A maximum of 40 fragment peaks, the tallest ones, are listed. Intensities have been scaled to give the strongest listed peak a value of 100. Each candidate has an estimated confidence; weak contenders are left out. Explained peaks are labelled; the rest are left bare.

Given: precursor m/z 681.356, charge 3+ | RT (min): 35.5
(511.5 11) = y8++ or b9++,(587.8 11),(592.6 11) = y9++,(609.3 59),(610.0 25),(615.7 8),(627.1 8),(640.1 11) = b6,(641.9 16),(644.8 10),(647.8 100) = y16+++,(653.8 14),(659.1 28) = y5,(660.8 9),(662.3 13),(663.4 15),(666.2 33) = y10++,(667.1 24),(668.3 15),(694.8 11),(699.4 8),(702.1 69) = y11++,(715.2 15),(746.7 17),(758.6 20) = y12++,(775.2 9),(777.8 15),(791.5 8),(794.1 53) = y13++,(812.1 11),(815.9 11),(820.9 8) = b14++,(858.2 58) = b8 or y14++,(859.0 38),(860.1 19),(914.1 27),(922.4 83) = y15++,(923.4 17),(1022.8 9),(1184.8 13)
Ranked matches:
1. TPQEAIAFYAQYEQVKR - 99%
Modifications: none | Elemental formula: C93H140N24O28 | Calculated monoisotopic mass: 2041.0269 Da | Matched intensity: 52% | Backbone bonds with an ion: 9 of 16 | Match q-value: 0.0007 | Protein: 1-(5-phosphoribosyl)-5-[(5-phosphoribosylamino)methylideneamino] imidazole-4-carboxamide isomerase (hisA, A0A2T5IDA0) | Protein positions: 32-48 | Observed mass: 2041.046 Da | Residues whose order the peaks leave open: Q3-E4, Y9-Y12, E13-Q14, V15-R17

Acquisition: Species: Trichococcus patagoniensis. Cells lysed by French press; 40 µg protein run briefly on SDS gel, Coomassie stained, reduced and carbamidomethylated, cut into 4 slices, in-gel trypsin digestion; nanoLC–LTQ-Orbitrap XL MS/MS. Sample conditions: strain: DSM 18806T; material: cells; treatment: growth at 0 °C; extract: French press lysate, in-gel tryptic digest; fraction: gel slice d. The protein sample was treated with trypsin for digestion. Fragmentation method: CID. Low-resolution MS/MS; allow 0.5 m/z on fragment masses.